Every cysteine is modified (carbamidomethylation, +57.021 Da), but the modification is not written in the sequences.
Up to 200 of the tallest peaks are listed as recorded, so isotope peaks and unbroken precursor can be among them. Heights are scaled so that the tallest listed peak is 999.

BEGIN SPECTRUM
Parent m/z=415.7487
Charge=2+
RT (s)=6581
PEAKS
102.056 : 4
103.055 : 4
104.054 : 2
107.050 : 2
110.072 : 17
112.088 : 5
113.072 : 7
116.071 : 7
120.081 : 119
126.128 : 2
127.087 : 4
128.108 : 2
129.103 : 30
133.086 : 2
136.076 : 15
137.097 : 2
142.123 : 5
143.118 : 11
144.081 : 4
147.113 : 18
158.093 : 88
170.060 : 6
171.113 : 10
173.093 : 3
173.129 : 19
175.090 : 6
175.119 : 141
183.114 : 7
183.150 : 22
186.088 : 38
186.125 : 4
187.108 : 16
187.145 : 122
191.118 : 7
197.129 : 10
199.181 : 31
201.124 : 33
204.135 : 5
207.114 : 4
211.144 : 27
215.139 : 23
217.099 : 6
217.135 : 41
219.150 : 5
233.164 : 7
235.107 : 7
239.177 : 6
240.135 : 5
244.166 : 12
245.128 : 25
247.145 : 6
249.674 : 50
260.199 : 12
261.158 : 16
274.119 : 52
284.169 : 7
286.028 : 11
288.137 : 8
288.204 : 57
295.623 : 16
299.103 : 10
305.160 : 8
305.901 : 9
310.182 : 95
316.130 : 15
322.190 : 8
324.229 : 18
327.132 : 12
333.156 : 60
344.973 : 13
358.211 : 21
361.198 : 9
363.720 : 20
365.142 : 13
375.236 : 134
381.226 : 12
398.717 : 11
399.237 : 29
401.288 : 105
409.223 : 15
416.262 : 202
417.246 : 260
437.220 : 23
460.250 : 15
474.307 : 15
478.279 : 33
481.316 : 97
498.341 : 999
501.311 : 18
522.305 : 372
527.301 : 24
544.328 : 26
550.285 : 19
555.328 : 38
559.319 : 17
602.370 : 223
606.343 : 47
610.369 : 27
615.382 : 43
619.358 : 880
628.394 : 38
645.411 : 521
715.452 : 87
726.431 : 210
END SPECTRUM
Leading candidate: NAFPLLR
Probability: 98%
Next best: -
PTMs: none | Formula: C39H63N11O9 | Intensity explained: 40% | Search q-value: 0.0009 | Measured neutral mass: 829.483 Da | Stretches of unproven order: N1-A2
Peak identities: 175.119 y1, 288.204 y2, 401.288 y3, 498.341 y4, 249.674 y4(2+), 645.411 y5, 186.088 b2, 333.156 b3, 481.316 y4-NH3, 316.130 b3-NH3, 158.093 a2, 305.160 a3, 183.150 internal PL-CO, 211.144 internal PL, 217.135 internal FP-CO, 245.128 internal FP, 324.229 internal PLL, 358.211 internal FPL, 112.088 Imm-R-NH3, 120.081 Imm-F

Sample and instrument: The study covers Homo sapiens and Toxoplasma gondii RH. The sample: strain: RH AP2XII-1 mAID / AP2XI-2 mAID; material: infected human foreskin fibroblast cells; genotype: AP2XII-1 and AP2XI-2 conditional double knockdown (auxin-inducible degron); treatment: indole-3-acetic acid (AP2 depletion); time: 48 h; medium: DMEM with 10% fetal bovine serum. Enzyme: trypsin. Instrument: Q Exactive HF.